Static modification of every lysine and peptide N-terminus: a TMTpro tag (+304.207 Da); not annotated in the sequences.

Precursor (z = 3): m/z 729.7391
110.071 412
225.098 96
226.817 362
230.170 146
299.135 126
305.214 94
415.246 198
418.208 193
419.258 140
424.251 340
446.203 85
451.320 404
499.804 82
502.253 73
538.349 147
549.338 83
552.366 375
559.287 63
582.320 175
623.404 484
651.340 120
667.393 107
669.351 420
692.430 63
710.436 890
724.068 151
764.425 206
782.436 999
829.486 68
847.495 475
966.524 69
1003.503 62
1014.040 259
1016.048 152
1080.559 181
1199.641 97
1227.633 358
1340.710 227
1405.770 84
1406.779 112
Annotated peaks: 451.32 y1 +K, 552.37 y2 +T, 623.40 y3 +A, 710.44 y4 +S, 847.50 y5 +H, 424.25 y5²⁺, 1405.77 y11, 419.26 b1 +N, 582.32 b2 +Y, 669.35 b3 +S, 782.44 b4 +L, 966.52 b6 +PS, 1080.56 b8 +GG, 1227.63 b9 +F, 1340.71 b10 +I, 692.43 y4-H2O, 829.49 y5-H2O, 415.25 y5-H2O²⁺, 651.34 b3-H2O, 764.43 b4-H2O, 1199.64 a9, 724.07 precursor-NH3³⁺, 225.10 int(HS), 299.14 int(PSGG), 446.20 int(PSGGF), 559.29 int(PSGGFI), 110.07 Imm-H, 305.21 whole tag, 1406.78 y11 isotope
Top hit: NYSLPSGGFIHSATK (secure, 99%)
Bonds covered: 12 of 14
Protein's organism: Bdellovibrio bacteriovorus

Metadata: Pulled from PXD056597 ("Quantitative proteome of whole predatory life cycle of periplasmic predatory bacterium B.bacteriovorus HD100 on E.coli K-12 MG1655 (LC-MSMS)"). Sample species: Bdellovibrio bacteriovorus HD100. The proteins had been digested by trypsin. The instrument in this experiment was Orbitrap Fusion Lumos.